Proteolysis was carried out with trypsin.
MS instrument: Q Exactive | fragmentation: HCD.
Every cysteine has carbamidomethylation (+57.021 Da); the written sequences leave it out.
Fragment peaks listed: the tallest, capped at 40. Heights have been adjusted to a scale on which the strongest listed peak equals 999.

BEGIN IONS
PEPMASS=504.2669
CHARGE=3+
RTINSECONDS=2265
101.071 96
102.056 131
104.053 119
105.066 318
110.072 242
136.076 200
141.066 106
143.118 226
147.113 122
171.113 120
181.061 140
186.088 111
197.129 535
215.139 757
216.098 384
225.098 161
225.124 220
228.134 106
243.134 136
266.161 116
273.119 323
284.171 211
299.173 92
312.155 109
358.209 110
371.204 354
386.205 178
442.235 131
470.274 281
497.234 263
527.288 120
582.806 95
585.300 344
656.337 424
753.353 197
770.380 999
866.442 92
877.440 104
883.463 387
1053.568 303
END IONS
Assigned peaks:
m/z 101.071: Q immonium
m/z 102.056: a1
m/z 110.072: H immonium
m/z 143.118: int. GL-28
m/z 147.113: y1
m/z 171.113: int. GL
m/z 186.088: int. QG
m/z 215.139: a2
m/z 216.098: int. SQ
m/z 225.098: int. SH
m/z 225.124: b2-18
m/z 228.134: int. IN
m/z 243.134: b2
m/z 266.161: y2-18
m/z 273.119: int. SQG
m/z 284.171: y2
m/z 299.173: int. QGL
m/z 312.155: b3-18
m/z 371.204: y3
m/z 386.205: int. LSQG
m/z 442.235: y8(2+)
m/z 470.274: y4
m/z 497.234: b5-18
m/z 527.288: y10(2+)
m/z 582.806: y11-17(2+)
m/z 585.300: y5
m/z 656.337: y6
m/z 753.353: y7-17
m/z 770.380: y7
m/z 866.442: y8-17
m/z 883.463: y8
m/z 1053.568: y10
Rank 1: ELSQGLINADVSHK
Probability: 0.99
Other possibilities: -
Chemical formula: C64H107N19O23
Mass error: +0.1 ppm
Backbone bonds with an ion: 10 of 13
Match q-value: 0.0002
Observed mass: 1509.779 Da
Order taken from the database: E1-L2, S3-Q4, G5-L6